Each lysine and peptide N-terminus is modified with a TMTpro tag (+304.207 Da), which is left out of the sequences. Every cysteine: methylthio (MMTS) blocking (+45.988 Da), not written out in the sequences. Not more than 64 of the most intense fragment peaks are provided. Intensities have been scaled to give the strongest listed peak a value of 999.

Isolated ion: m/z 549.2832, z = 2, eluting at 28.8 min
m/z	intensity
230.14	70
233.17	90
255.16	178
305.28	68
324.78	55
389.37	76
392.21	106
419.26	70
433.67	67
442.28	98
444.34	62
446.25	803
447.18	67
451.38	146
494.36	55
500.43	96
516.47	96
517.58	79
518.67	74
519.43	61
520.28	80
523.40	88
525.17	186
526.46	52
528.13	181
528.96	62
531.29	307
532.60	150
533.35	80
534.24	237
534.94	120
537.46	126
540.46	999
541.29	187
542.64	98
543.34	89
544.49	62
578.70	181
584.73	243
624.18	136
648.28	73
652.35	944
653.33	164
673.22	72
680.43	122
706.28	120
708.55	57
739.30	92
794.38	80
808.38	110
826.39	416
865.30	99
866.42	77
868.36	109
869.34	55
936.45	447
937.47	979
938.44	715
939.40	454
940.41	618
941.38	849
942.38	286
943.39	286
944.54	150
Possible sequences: {"SMESSPR": "fairly high"}
Chemical formula: C38[13C]7H77N11[15N]2O16S; Error: +1.0 ppm; Intensity explained: 31%; Cleavages seen: 5 of 6; Taxon: Homo sapiens; Measured neutral mass: 1096.552 Da; Order taken from the database: P6-R7
Assigned peaks:
230.14	70	?
233.17	90	?
255.16	178	y2-NH3
305.28	68	?
324.78	55	?
389.37	76	?
392.21	106	b1
419.26	70	?
433.67	67	?
442.28	98	?
444.34	62	?
446.25	803	y4
447.18	67	y4 13C
451.38	146	?
494.36	55	?
500.43	96	?
516.47	96	?
517.58	79	?
518.67	74	?
519.43	61	?
520.28	80	?
523.40	88	b2
525.17	186	?
526.46	52	?
528.13	181	?
528.96	62	?
531.29	307	?
532.60	150	?
533.35	80	?
534.24	237	?
534.94	120	?
537.46	126	?
540.46	999	p-H2O++
541.29	187	?
542.64	98	?
543.34	89	?
544.49	62	?
578.70	181	?
584.73	243	?
624.18	136	a3
648.28	73	?
652.35	944	b3
653.33	164	b3 13C
673.22	72	?
680.43	122	?
706.28	120	y6
708.55	57	?
739.30	92	b4
794.38	80	?
808.38	110	b5-H2O
826.39	416	b5
865.30	99	?
866.42	77	?
868.36	109	?
869.34	55	?
936.45	447	?
937.47	979	?
938.44	715	?
939.40	454	?
940.41	618	?
941.38	849	?
942.38	286	?
943.39	286	?
944.54	150	?

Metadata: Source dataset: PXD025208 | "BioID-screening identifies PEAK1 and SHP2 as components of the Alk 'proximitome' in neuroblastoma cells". The origin of the sample is Homo sapiens. The sample: strain: neuroblastoma cell line expressing inducible ALK-BirA*; material: cells; extract: streptavidin pull-down of biotinylated proteins. Protease used: trypsin. Acquisition: CID on Orbitrap Fusion Lumos. The fragment scans are low resolution (about ±0.5 m/z).